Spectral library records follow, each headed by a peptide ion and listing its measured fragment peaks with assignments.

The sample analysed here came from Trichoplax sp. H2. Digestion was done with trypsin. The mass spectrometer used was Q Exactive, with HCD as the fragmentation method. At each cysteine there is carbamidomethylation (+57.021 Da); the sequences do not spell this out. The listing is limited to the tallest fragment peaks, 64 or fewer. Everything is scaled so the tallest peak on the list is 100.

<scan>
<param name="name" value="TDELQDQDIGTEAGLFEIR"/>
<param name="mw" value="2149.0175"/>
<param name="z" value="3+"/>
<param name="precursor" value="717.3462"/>
<moz>734.418 564.314 346.123 288.203 217.082 805.452 1092.571 175.119 975.497 921.440 459.208 1093.551 201.124 173.128 1074.557 677.397 945.375 721.333 244.092 904.453 922.466 417.243 535.272 620.322 344.146 189.087 521.248 171.077 945.549 245.077 359.120 934.505 187.144 215.139 228.134 733.400 961.508 702.296 159.077 157.134 836.374 270.108 923.447 1035.534 197.129 216.097 650.290 286.137 600.268 225.124 741.316 1043.491 1747.536 183.112 360.226 277.117 242.114 846.489 226.082 316.152 441.200 436.196 587.261 237.135</moz>
<i>100 62 54 49 44 41 39 39 34 28 27 25 25 24 23 20 20 19 18 18 17 17 16 11 11 10 10 10 10 10 10 10 10 10 9 9 9 8 8 8 8 8 8 8 8 8 8 7 7 7 7 7 7 7 7 6 6 6 6 6 6 6 6 6</i>
<ann>"y6" "y4" "b3" "y2" "b2" "y7" "y10" "y1" "" "" "b4" "" "" "" "y10-H2O" "y5" "b8" "" "internal QD" "" "" "y3" "" "" "" "a2" "" "" "" "internal DE" "internal DQD" "y8" "" "" "" "" "" "b6" "internal GT" "" "" "" "" "y9" "" "internal QD-CO" "" "internal DIG" "" "" "" "" "" "" "" "internal FE" "" "" "" "" "b4-H2O" "" "b5" ""</ann>
</scan>
Assignment confidence: very high, 99%

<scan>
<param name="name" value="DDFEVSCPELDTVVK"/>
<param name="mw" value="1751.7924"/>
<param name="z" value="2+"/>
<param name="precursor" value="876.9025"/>
<moz>900.505 277.118 1147.564 507.174 157.133 378.129 385.243 380.184 185.128 298.212 362.174 498.329 260.196 1268.672 300.156 418.228 633.329 487.237 859.491 493.267 231.061 419.195 606.240 147.112 813.495 459.244 376.187 185.164 129.102 532.279 136.075 617.284 728.394 201.123 246.182 226.117 375.157 1060.535 1043.564 261.126 374.153 479.179 1246.653 367.234 455.210 373.152 489.163 446.295 858.424 634.834 746.410 561.327 475.253 470.332 794.028 215.138 655.327 227.176 327.917 449.583 235.109 158.775 581.363 298.180</moz>
<i>100 83 70 67 54 53 52 51 49 46 45 43 43 35 35 34 34 34 33 32 32 20 20 20 19 19 18 18 18 17 17 16 16 15 15 15 14 14 13 13 13 13 13 12 12 12 12 11 11 11 10 10 10 10 10 9 9 9 9 9 9 9 9 9</i>
<ann>"y8" "" "y10" "b4" "" "b3" "" "" "" "" "" "" "" "" "" "" "" "" "" "" "b2" "" "b5" "y1" "" "" "internal FEV" "" "y1-H2O" "" "" "" "" "" "y2" "" "" "y9" "" "" "" "a4" "" "" "" "" "b4-H2O" "y4" "" "" "" "y5" "" "" "" "" "internal PELDTV" "" "" "" "" "" "" ""</ann>
</scan>
Assignment confidence: very high, 99%

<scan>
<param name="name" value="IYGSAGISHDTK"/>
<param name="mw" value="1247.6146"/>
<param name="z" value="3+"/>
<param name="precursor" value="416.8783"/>
<moz>136.076 129.102 249.159 248.160 757.384 130.086 587.278 147.112 221.092 145.061 204.080 198.087 414.713 175.119 340.125 725.322 500.243 253.093 828.413 87.100 363.186 187.053 458.229 133.043 173.128 113.071 102.055 443.235 117.066 510.231 96.760 110.071 543.273 136.086 277.155 290.112 379.195 131.081 232.074 308.123 618.294 157.133 972.459 273.120 99.056 486.738 187.144 230.149 719.345 142.122 774.396 640.284 91.055 915.441 96.754 216.098 633.317 102.001 153.065 101.071 700.357 215.139 1238.330 148.076</moz>
<i>100 44 35 31 19 14 14 14 10 10 10 9 8 8 7 7 7 7 6 4 4 4 4 4 4 4 4 4 3 3 3 3 3 3 3 3 3 3 3 3 3 3 3 3 3 3 3 3 3 3 3 3 3 3 2 2 2 2 2 2 2 2 2 2</i>
<ann>"imm. Y" "y1-H2O" "a2" "y2" "y7" "y1-NH3" "y5" "y1" "internal YG" "internal GS" "" "internal GSA-H2O" "y8²⁺" "" "internal SHD" "" "y4" "internal HD" "y8" "" "y3" "" "y9²⁺" "" "" "" "" "" "internal GS-CO" "" "" "imm. H" "" "" "b2" "internal YGS-H2O" "y7²⁺" "" "" "internal YGS" "" "" "y10" "internal GSAG" "" "y10²⁺" "" "y2-H2O" "" "" "" "" "" "y9" "" "internal GSA" "" "" "" "" "y6" "" "" ""</ann>
</scan>
Assignment confidence: very high, 99%